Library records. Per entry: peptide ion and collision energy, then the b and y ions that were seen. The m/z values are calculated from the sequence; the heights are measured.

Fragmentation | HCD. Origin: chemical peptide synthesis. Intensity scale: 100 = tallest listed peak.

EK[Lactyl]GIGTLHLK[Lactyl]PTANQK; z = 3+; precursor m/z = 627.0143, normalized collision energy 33
m_z:147.11, y:41, ion:y1
m_z:275.17, y:13, ion:y2
m_z:330.17, y:18, ion:b2
m_z:387.19, y:8, ion:b3
m_z:389.21, y:17, ion:y3
m_z:460.25, y:10, ion:y4
m_z:554.81, y:42, ion:y9^2
m_z:561.30, y:11, ion:y5
m_z:611.35, y:10, ion:b10^2
m_z:611.35, y:10, ion:y10^2
m_z:658.34, y:96, ion:b6
m_z:658.35, y:96, ion:y6
m_z:661.88, y:6, ion:y11^2
m_z:690.39, y:64, ion:y12^2
m_z:746.93, y:18, ion:y13^2
m_z:775.44, y:100, ion:y14^2
m_z:858.47, y:46, ion:y7
m_z:971.55, y:32, ion:y8
m_z:1108.61, y:30, ion:y9
m_z:1221.68, y:9, ion:b10
m_z:1221.69, y:9, ion:y10

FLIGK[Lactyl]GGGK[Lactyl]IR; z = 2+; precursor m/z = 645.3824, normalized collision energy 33
m_z:175.12, y:16, ion:y1
m_z:261.16, y:44, ion:b2
m_z:288.20, y:4, ion:y2
m_z:374.24, y:3, ion:b3
m_z:430.25, y:8, ion:y7^2
m_z:431.27, y:1, ion:b4
m_z:458.76, y:2, ion:y8^2
m_z:488.32, y:1, ion:y3
m_z:515.31, y:4, ion:y9^2
m_z:545.34, y:3, ion:y4
m_z:602.36, y:13, ion:y5
m_z:631.38, y:1, ion:b5
m_z:659.38, y:79, ion:y6
m_z:859.50, y:18, ion:y7
m_z:916.52, y:100, ion:y8
m_z:1029.61, y:44, ion:y9
m_z:1142.69, y:2, ion:y10

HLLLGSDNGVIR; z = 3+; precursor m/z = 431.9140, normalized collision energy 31
m_z:175.12, y:62, ion:y1
m_z:239.16, y:7, ion:b4^2
m_z:251.15, y:72, ion:b2
m_z:267.67, y:3, ion:b5^2
m_z:288.20, y:100, ion:y2
m_z:337.19, y:3, ion:y6^2
m_z:364.23, y:76, ion:b3
m_z:387.27, y:18, ion:y3
m_z:444.29, y:51, ion:y4
m_z:454.24, y:1, ion:b9^2
m_z:477.32, y:36, ion:b4
m_z:534.34, y:28, ion:b5
m_z:558.34, y:35, ion:y5
m_z:621.37, y:24, ion:b6
m_z:673.36, y:4, ion:y6
m_z:736.40, y:5, ion:b7
m_z:760.39, y:4, ion:y7
m_z:817.42, y:1, ion:y8
m_z:907.46, y:8, ion:b9

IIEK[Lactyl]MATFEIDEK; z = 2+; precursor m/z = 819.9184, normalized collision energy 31
m_z:147.11, y:64, ion:y1
m_z:227.18, y:75, ion:b2
m_z:276.16, y:31, ion:y2
m_z:356.22, y:35, ion:b3
m_z:391.18, y:51, ion:y3
m_z:441.22, y:22, ion:y7^2
m_z:504.27, y:35, ion:y4
m_z:556.33, y:31, ion:b4
m_z:568.29, y:1, ion:b9^2
m_z:633.31, y:51, ion:y5
m_z:642.31, y:33, ion:y10^2
m_z:706.83, y:4, ion:y11^2
m_z:758.41, y:10, ion:b6
m_z:780.38, y:79, ion:y6
m_z:881.43, y:54, ion:y7
m_z:952.46, y:73, ion:y8
m_z:1006.53, y:37, ion:b8
m_z:1083.50, y:100, ion:y9
m_z:1283.62, y:20, ion:y10
m_z:1412.66, y:40, ion:y11

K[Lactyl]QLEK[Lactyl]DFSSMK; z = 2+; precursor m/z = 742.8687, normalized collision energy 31
m_z:147.11, y:37, ion:y1
m_z:278.15, y:13, ion:y2
m_z:329.18, y:100, ion:b2
m_z:365.19, y:34, ion:y3
m_z:442.27, y:29, ion:b3
m_z:443.73, y:1, ion:b6^2
m_z:452.22, y:24, ion:y4
m_z:517.26, y:1, ion:b7^2
m_z:571.31, y:6, ion:b4
m_z:578.78, y:3, ion:y9^2
m_z:599.29, y:31, ion:y5
m_z:642.81, y:4, ion:y10^2
m_z:714.31, y:23, ion:y6
m_z:886.45, y:3, ion:b6
m_z:914.43, y:32, ion:y7
m_z:1033.52, y:1, ion:b7
m_z:1043.47, y:41, ion:y8
m_z:1120.55, y:2, ion:b8
m_z:1156.56, y:62, ion:y9
m_z:1284.61, y:4, ion:y10

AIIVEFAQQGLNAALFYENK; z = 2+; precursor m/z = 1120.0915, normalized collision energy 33
m_z:147.11, y:36, ion:y1
m_z:185.13, y:71, ion:b2
m_z:261.16, y:59, ion:y2
m_z:298.21, y:96, ion:b3
m_z:390.20, y:37, ion:y3
m_z:397.28, y:48, ion:b4
m_z:526.32, y:34, ion:b5
m_z:553.26, y:100, ion:y4
m_z:673.39, y:14, ion:b6
m_z:700.33, y:87, ion:y5
m_z:744.43, y:19, ion:b7
m_z:813.41, y:49, ion:y6
m_z:884.45, y:34, ion:y7
m_z:955.49, y:35, ion:y8
m_z:1057.57, y:18, ion:b10
m_z:1069.53, y:37, ion:y9
m_z:1182.62, y:20, ion:y10
m_z:1239.64, y:66, ion:y11
m_z:1367.70, y:30, ion:y12
m_z:1566.79, y:29, ion:y14
m_z:1713.86, y:19, ion:y15
m_z:1941.97, y:13, ion:y17

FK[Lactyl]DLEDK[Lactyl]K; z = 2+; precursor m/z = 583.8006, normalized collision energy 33
m_z:147.11, y:40, ion:y1
m_z:347.23, y:100, ion:y2
m_z:348.19, y:45, ion:b2
m_z:462.26, y:29, ion:y3
m_z:463.22, y:29, ion:b3
m_z:510.27, y:5, ion:y7^2
m_z:576.30, y:68, ion:b4
m_z:591.30, y:22, ion:y4
m_z:704.38, y:24, ion:y5
m_z:819.41, y:76, ion:y6
m_z:1019.53, y:8, ion:y7

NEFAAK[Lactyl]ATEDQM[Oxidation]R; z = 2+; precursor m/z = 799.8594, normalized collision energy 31
m_z:175.12, y:49, ion:y1
m_z:244.09, y:100, ion:b2
m_z:322.15, y:8, ion:y2
m_z:391.16, y:79, ion:b3
m_z:398.17, y:1, ion:y6^2
m_z:450.21, y:11, ion:y3
m_z:453.22, y:1, ion:b8^2
m_z:462.20, y:26, ion:b4
m_z:533.24, y:12, ion:b5
m_z:565.24, y:6, ion:y4
m_z:569.26, y:5, ion:y9^2
m_z:575.26, y:1, ion:b10^2
m_z:694.28, y:12, ion:y5
m_z:733.35, y:10, ion:b6
m_z:795.33, y:42, ion:y6
m_z:804.39, y:3, ion:b7
m_z:866.37, y:66, ion:y7
m_z:1034.48, y:1, ion:b9
m_z:1066.48, y:34, ion:y8
m_z:1137.52, y:34, ion:y9
m_z:1208.56, y:16, ion:y10
m_z:1355.63, y:9, ion:y11

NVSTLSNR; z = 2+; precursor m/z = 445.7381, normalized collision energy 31
m_z:175.12, y:10, ion:y1
m_z:214.12, y:26, ion:b2
m_z:289.16, y:2, ion:y2
m_z:301.15, y:4, ion:b3
m_z:339.18, y:1, ion:y6^2
m_z:376.19, y:11, ion:y3
m_z:402.20, y:1, ion:b4
m_z:489.28, y:10, ion:y4
m_z:590.33, y:14, ion:y5
m_z:677.36, y:100, ion:y6
m_z:776.43, y:3, ion:y7

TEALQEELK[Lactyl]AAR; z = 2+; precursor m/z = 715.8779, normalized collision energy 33
m_z:175.12, y:61, ion:y1
m_z:231.10, y:100, ion:b2
m_z:246.16, y:10, ion:y2
m_z:302.13, y:98, ion:b3
m_z:317.19, y:22, ion:y3
m_z:517.31, y:25, ion:y4
m_z:630.39, y:35, ion:y5
m_z:759.44, y:49, ion:y6
m_z:888.48, y:97, ion:y7
m_z:1016.54, y:82, ion:y8
m_z:1129.62, y:33, ion:y9
m_z:1200.66, y:34, ion:y10

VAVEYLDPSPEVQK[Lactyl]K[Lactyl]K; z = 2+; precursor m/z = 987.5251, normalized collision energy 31
m_z:147.11, y:11, ion:y1
m_z:171.11, y:31, ion:b2
m_z:270.18, y:21, ion:b3
m_z:347.23, y:15, ion:y2
m_z:399.22, y:16, ion:b4
m_z:544.30, y:2, ion:y8^2
m_z:547.34, y:17, ion:y3
m_z:562.29, y:11, ion:b5
m_z:592.83, y:9, ion:y9^2
m_z:650.34, y:1, ion:y10^2
m_z:675.40, y:15, ion:y4
m_z:706.89, y:1, ion:y11^2
m_z:774.47, y:5, ion:y5
m_z:790.40, y:7, ion:b7
m_z:903.51, y:1, ion:y6
m_z:1000.57, y:29, ion:y7
m_z:1087.60, y:3, ion:y8
m_z:1184.65, y:100, ion:y9
m_z:1299.68, y:28, ion:y10
m_z:1412.76, y:7, ion:y11
m_z:1575.83, y:5, ion:y12

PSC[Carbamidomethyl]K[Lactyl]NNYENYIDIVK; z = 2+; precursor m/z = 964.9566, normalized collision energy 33
m_z:147.11, y:100, ion:y1
m_z:185.09, y:28, ion:b2
m_z:246.18, y:88, ion:y2
m_z:359.27, y:34, ion:y3
m_z:474.29, y:68, ion:y4
m_z:587.38, y:26, ion:y5
m_z:750.44, y:15, ion:y6
m_z:864.48, y:20, ion:y7
m_z:993.53, y:30, ion:y8
m_z:1156.59, y:18, ion:y9
m_z:1384.67, y:40, ion:y11

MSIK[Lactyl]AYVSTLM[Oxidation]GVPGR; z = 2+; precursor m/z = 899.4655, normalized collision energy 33
m_z:175.12, y:18, ion:y1
m_z:219.08, y:13, ion:b2
m_z:232.14, y:3, ion:y2
m_z:329.19, y:100, ion:y3
m_z:332.16, y:4, ion:b3
m_z:428.26, y:4, ion:y4
m_z:485.28, y:14, ion:y5
m_z:532.28, y:9, ion:b4
m_z:603.32, y:6, ion:b5
m_z:632.32, y:8, ion:y6
m_z:745.40, y:5, ion:y7
m_z:846.45, y:8, ion:y8
m_z:933.48, y:35, ion:y9
m_z:1032.55, y:22, ion:y10
m_z:1195.61, y:32, ion:y11
m_z:1266.65, y:33, ion:y12
m_z:1370.67, y:5, ion:b12
m_z:1466.77, y:7, ion:y13

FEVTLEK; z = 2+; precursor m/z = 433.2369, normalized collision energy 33
m_z:147.11, y:47, ion:y1
m_z:276.16, y:54, ion:y2
m_z:277.12, y:76, ion:b2
m_z:389.24, y:54, ion:y3
m_z:477.23, y:3, ion:b4
m_z:490.29, y:66, ion:y4
m_z:589.36, y:100, ion:y5
m_z:718.40, y:57, ion:y6